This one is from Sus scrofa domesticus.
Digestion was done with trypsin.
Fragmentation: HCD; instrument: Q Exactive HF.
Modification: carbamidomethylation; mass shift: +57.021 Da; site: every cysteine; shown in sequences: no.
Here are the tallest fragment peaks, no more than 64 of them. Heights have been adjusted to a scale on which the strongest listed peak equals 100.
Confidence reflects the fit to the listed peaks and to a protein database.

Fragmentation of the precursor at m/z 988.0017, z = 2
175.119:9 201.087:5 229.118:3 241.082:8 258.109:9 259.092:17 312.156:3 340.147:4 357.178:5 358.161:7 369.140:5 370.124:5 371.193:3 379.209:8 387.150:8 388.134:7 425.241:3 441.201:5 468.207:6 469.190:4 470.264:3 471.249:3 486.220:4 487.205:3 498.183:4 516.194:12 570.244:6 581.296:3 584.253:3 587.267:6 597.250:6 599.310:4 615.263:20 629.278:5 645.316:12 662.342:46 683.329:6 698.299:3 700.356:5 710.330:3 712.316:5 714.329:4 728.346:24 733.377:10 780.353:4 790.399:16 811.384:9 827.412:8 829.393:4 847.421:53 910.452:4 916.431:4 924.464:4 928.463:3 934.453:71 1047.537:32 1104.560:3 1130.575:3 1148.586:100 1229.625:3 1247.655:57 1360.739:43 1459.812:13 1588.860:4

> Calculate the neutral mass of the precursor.
1973.989 Da = 2 × (m/z − 1.00728).

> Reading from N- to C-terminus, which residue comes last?
Arginine (R).

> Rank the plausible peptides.
1. GAEEEVLVTLSGGAPWGFR (99%)

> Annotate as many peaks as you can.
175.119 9 y1
201.087 5 internal AE
229.118 3 internal EV
241.082 8 internal EE-H2O
258.109 9 b3
259.092 17 internal EE
312.156 3 unassigned
340.147 4 unassigned
357.178 5 unassigned
358.161 7 internal EEV
369.140 5 b4-H2O
370.124 5 internal EEE-H2O
371.193 3 unassigned
379.209 8 y3
387.150 8 b4
388.134 7 internal EEE
425.241 3 unassigned
441.201 5 unassigned
468.207 6 unassigned
469.190 4 unassigned
470.264 3 unassigned
471.249 3 internal EEVL
486.220 4 unassigned
487.205 3 internal EEEV
498.183 4 b5-H2O
516.194 12 b5
570.244 6 unassigned
581.296 3 unassigned
584.253 3 unassigned
587.267 6 a6
597.250 6 b6-H2O
599.310 4 unassigned
615.263 20 b6
629.278 5 unassigned
645.316 12 y5-NH3
662.342 46 y5
683.329 6 unassigned
698.299 3 unassigned
700.356 5 a7
710.330 3 b7-H2O
712.316 5 unassigned
714.329 4 unassigned
728.346 24 b7
733.377 10 y6
780.353 4 unassigned
790.399 16 y7
811.384 9 unassigned
827.412 8 b8
829.393 4 unassigned
847.421 53 y8
910.452 4 b9-H2O
916.431 4 unassigned
924.464 4 unassigned
928.463 3 b9
934.453 71 y9
1047.537 32 y10
1104.560 3 unassigned
1130.575 3 y11-H2O
1148.586 100 y11
1229.625 3 unassigned
1247.655 57 y12
1360.739 43 y13
1459.812 13 y14
1588.860 4 y15

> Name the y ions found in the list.
y1, y3, y5, y6, y7, y8, y9, y10, y11, y12, y13, y14 and y15.

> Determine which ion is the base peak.
m/z 1148.586 represents y11, namely the last 11 residues (TLSGGAPWGFR), charge 1+.

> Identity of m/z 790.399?
m/z 790.399, ion y7, the last 7 residues (GAPWGFR), charge 1+.